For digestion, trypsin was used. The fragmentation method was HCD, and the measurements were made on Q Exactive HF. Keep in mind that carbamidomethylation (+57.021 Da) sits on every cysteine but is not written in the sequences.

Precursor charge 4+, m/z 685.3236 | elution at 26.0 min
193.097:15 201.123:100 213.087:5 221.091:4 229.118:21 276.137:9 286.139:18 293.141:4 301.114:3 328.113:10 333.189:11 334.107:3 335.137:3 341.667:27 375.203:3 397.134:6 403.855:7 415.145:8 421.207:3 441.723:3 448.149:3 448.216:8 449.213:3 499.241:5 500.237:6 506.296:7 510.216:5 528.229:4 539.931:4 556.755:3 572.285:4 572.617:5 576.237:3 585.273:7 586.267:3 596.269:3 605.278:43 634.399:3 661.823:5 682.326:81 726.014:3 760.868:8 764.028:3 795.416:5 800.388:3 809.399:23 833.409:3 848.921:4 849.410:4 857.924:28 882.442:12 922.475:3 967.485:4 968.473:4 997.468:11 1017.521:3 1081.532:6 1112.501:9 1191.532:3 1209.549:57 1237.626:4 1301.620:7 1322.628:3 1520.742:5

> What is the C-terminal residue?
Arginine (R).

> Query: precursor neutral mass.
It is 2737.265 Da, since (m/z − 1.00728) × 4 gives that value.

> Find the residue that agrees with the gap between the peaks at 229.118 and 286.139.
Spacing 57.021 -> glycine (G), residue mass 57.021.

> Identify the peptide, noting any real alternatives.
DIGYNGEM[+15.9949]KPPPTLPDDSLPHDASR
How sure: firm

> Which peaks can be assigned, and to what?
193.10 is internal GY-CO, 201.12 is a2, 213.09 is internal PD, 221.09 is internal GY, 229.12 is b2, 276.14 is internal M[+15.9949]K, 286.14 is b3, 293.14 is y5^2+, 301.11 is internal NGE, 328.11 is internal PDD, 333.19 is y3, 334.11 is internal GEM[+15.9949], 335.14 is internal GYN, 341.67 is y6^2+, 403.86 is y11^3+, 415.15 is internal PDDS, 441.72 is y8^2+, 448.15 is internal NGEM[+15.9949], 448.22 is y4, 499.24 is y9^2+, 506.30 is internal PPPTL, 528.23 is internal PDDSL, 539.93 is y15^3+, 556.76 is y10^2+, 572.29 is y16^3+, 572.62 is y16^3+ isotope, 585.27 is y5, 596.27 is y11-H2O^2+, 605.28 is y11^2+, 661.82 is y12^2+, 682.33 is y6, 726.01 is y20^3+, 760.87 is y14^2+, 764.03 is y21^3+, 795.42 is y7, 800.39 is y15-H2O^2+, 809.40 is y15^2+, 848.92 is y16-H2O^2+, 849.41 is y16-NH3^2+, 857.92 is y16^2+, 882.44 is y8, 997.47 is y9, 1112.50 is y10, 1191.53 is y11-H2O, 1209.55 is y11, 1322.63 is y12, 1520.74 is y14